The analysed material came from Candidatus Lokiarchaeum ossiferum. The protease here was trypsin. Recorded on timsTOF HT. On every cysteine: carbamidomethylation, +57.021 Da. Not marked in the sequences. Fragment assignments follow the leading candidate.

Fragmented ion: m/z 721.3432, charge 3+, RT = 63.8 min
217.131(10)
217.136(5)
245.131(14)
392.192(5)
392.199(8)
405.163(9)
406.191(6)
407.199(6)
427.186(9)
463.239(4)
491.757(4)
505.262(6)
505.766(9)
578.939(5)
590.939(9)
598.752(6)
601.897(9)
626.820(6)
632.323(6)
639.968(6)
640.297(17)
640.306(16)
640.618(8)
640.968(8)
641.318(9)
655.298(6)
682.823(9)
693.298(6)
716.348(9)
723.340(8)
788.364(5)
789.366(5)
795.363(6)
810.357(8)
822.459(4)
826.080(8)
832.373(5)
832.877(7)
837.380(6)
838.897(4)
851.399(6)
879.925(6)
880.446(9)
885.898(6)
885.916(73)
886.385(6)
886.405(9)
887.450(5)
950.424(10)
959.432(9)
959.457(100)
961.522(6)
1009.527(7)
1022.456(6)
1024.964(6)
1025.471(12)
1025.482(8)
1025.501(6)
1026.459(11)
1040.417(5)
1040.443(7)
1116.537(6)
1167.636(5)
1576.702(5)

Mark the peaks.
407.199 y3+; 795.363 y6+; 723.340 y12++; 837.380 y14++; 885.916 y15++; 959.457 y16++; 639.968 y16+++; 1024.964 y17++; 245.131 b2+; 392.199 b3+; 505.766 b9++; 626.820 b11++; 950.424 y16-H2O++; 217.136 a2+; 1025.471 y17++ iso1

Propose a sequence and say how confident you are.
#1 LMFPVEHGVIEDWMAMEK (high)